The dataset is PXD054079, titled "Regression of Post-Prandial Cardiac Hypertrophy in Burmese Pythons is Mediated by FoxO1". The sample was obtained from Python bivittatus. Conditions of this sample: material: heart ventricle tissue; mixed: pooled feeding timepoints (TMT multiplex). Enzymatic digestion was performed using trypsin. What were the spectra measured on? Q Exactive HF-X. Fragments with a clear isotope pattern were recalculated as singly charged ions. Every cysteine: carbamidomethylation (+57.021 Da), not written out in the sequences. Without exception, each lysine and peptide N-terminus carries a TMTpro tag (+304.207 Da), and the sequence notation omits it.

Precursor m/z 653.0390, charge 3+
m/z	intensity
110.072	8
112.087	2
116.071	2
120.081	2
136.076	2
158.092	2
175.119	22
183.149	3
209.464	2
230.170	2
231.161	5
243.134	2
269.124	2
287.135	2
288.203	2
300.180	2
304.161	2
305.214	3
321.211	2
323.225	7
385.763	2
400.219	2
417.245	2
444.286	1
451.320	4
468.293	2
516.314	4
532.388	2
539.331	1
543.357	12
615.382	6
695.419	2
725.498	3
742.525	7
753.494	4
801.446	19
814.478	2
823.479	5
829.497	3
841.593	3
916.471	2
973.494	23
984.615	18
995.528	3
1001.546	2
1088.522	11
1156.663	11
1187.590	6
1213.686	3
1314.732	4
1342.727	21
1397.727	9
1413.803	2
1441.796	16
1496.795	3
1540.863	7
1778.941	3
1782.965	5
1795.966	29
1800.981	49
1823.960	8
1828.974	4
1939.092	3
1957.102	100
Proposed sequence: RVPIVDGDGEVVLER [high, 99%]
Mods: only the fixed ones
Formula: C79[13C]7H146N22[15N]2O27
Precursor error: -0.7 ppm
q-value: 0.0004
From protein: Complement C3 (C3, A0A9F2KVZ1)
Protein positions: 285-299
Organism: Python bivittatus
Peak annotations: imm(R-NH3) at 112.087; y1-NH3+ at 158.092; y1+ at 175.119; b1++ at 231.161; internal LE at 243.134; y2-NH3+ at 287.135; y2+ at 304.161; whole tag at 305.214; b4++ at 385.763; y3-NH3+ at 400.219; y3+ at 417.245; y4+ at 516.314; a2+ at 532.388; b2-NH3+ at 543.357; y5+ at 615.382; b4-NH3+ at 753.494; y7+ at 801.446; y8+ at 916.471; y9+ at 973.494; b6+ at 984.615; y10+ at 1088.522; b8+ at 1156.663; y11+ at 1187.590; b9+ at 1213.686; a10+ at 1314.732; b10+ at 1342.727; y13+ at 1397.727; a11+ at 1413.803; b11+ at 1441.796; y14+ at 1496.795; b12+ at 1540.863; prec+ at 1957.102